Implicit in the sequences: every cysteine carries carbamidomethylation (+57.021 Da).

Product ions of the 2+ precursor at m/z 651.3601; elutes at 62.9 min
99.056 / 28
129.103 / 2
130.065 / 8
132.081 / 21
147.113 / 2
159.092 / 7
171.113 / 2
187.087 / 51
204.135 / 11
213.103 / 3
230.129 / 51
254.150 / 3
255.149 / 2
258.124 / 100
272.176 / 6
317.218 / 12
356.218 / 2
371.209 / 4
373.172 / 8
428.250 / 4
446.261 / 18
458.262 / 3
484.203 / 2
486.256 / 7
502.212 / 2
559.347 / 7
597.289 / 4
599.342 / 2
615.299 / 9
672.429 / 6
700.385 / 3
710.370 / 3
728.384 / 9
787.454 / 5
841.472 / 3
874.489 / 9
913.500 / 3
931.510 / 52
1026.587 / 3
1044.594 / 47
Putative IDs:
- AWLGSDLIELGK, probability 0.99
Mods: none
Precursor mass error: +2.3 ppm
Matched intensity: 68%
Measured neutral mass: 1300.706 Da
Fragment annotation:
258.124,b2
931.510,y9
230.129,a2
1044.594,y10
446.261,y4
317.218,y3
204.135,y2
874.489,y8
373.172,LGSD internal
159.092,immonium W
559.347,y5
672.429,y6
787.454,y7
371.209,b3
428.250,y4-H2O
1026.587,y10-H2O
913.500,y9-H2O
129.103,y1-H2O
147.113,y1
171.113,LG internal
356.218,LIE internal

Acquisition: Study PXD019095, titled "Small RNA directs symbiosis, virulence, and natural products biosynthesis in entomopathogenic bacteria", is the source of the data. Organism of origin: Photorhabdus laumondii. The protease here was trypsin. Note that the instrument was Q Exactive.